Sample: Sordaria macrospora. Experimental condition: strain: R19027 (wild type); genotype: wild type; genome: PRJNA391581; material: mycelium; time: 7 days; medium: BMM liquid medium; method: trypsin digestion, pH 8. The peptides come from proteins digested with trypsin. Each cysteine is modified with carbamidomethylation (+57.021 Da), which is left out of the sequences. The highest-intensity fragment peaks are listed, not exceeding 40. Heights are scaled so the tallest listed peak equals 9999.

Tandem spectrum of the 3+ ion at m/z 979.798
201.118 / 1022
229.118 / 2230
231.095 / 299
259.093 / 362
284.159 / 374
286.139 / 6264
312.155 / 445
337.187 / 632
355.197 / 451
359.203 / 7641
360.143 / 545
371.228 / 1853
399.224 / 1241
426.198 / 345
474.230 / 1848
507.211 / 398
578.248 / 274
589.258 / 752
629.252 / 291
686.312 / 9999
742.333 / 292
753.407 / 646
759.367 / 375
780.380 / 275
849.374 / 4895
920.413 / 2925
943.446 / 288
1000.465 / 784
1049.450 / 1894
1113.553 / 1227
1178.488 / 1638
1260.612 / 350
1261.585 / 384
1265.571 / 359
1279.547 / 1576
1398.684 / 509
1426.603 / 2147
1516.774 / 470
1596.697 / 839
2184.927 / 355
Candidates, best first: {"DLGIPVSAPVDNYGIFTEEAYPDDPSR": "99%"}
PTMs: none
Elemental formula: C131H193N31O46
Matched intensity: 87%
Cleavages seen: 16 of 26
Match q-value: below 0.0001
Protein's organism: Sordaria macrospora
Observed mass: 2936.372 Da
Order not shown by the fragments: D1-L2, P5-A8, P9-Y13, P25-R27
Annotation: 229.12: b2, 231.10: internal TE, 259.09: internal EE, 284.16: internal PVS, 286.14: b3, 312.16: internal PVD, 355.20: internal PVSA, 359.20: y3, 371.23: a4, 399.22: b4, 426.20: internal PVDN, 474.23: y4, 507.21: internal FTEE, 589.26: y5, 686.31: y6, 753.41: b8, 849.37: y7, 920.41: y8, 1049.45: y9, 1178.49: y10, 1261.59: y23-NH3^2, 1279.55: y11, 1398.68: b14, 1426.60: y12, 1596.70: y14